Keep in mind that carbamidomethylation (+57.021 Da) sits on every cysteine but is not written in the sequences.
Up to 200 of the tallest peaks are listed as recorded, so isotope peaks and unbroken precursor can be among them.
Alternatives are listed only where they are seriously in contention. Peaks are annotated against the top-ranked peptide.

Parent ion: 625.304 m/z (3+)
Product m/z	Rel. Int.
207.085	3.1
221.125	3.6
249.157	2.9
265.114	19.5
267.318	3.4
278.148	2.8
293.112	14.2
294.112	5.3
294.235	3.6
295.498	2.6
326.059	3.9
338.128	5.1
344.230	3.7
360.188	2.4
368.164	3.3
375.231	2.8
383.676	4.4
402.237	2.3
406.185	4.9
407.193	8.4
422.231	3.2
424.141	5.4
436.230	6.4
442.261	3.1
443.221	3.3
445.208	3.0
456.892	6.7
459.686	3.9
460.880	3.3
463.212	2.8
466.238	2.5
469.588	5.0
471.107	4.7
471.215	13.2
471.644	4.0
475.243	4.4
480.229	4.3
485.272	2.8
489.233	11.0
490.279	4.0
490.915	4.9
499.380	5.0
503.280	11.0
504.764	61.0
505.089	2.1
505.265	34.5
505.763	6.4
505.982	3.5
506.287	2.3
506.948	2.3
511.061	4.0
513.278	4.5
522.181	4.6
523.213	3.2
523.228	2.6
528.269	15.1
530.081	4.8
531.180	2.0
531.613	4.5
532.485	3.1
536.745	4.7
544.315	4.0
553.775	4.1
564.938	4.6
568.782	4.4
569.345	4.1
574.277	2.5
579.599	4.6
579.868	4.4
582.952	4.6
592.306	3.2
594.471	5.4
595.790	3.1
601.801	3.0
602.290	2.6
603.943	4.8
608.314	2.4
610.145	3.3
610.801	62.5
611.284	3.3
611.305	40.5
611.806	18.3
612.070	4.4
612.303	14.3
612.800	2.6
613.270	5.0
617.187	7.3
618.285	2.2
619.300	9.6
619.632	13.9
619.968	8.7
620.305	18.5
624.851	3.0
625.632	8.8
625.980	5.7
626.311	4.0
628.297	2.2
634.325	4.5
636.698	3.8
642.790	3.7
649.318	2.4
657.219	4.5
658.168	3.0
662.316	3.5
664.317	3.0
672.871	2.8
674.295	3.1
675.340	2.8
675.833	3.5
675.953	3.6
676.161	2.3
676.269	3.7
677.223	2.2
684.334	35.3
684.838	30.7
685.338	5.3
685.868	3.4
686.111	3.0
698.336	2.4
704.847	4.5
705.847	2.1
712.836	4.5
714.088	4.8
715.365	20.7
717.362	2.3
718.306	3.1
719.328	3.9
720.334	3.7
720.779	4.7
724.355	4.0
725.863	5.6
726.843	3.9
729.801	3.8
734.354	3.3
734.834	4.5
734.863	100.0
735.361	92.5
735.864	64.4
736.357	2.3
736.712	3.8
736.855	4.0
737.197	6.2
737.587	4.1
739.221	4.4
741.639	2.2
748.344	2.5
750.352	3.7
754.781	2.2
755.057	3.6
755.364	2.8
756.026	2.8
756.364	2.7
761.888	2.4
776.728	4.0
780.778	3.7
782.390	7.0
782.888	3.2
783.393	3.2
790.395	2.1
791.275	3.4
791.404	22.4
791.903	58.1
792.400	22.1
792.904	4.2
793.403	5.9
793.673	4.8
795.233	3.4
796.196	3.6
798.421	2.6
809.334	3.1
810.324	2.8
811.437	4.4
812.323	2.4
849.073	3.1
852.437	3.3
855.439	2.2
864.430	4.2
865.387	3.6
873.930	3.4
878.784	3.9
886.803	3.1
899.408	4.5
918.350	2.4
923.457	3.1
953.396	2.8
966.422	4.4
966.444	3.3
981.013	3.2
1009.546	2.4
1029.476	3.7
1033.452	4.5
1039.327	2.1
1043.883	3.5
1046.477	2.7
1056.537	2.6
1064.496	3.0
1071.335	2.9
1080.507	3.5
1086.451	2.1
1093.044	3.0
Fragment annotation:
- a2, 265.114
- b2, 293.112
- y3, 375.231
- y7++, 436.230
- y4-H2O, 485.272
- b4-H2O, 489.233
- y4, 503.280
- y8++, 504.764
- y8++ 13C, 505.265
- y8++ 13C2, 505.763
- y9-NH3++, 553.775
- y10-H2O++, 601.801
- y10-NH3++, 602.290
- y10++, 610.801
- y10++ 13C, 611.305
- y10++ 13C2, 611.806
- y10++ 13C3, 612.303
- precursor-H2O+++, 619.300
- precursor-NH3+++, 619.632
- precursor-NH3+++ 13C, 619.968
- b10-NH3++, 620.305
- y11-H2O++, 675.340
- y11-NH3++, 675.833
- y11++, 684.334
- y11++ 13C, 684.838
- y11++ 13C2, 685.338
- y6-NH3, 698.336
- y6, 715.365
- y12-H2O++, 725.863
- y12++, 734.863
- y12++ 13C, 735.361
- y12++ 13C2, 735.864
- b12++, 750.352
- y13-H2O++, 782.390
- y13-H2O++ 13C, 782.888
- y13-H2O++ 13C2, 783.393
- y13++, 791.404
- y14-NH3++, 864.430
Candidate sequences:
1. EYITFPDHRPDQISR [near certain]
Modified residues: none
Matched intensity: 53%
Neutral mass: 1872.890 Da

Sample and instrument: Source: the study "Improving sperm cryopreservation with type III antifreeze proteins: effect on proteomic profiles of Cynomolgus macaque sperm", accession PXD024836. Digestion protease: trypsin. These spectra were measured on timsTOF Pro.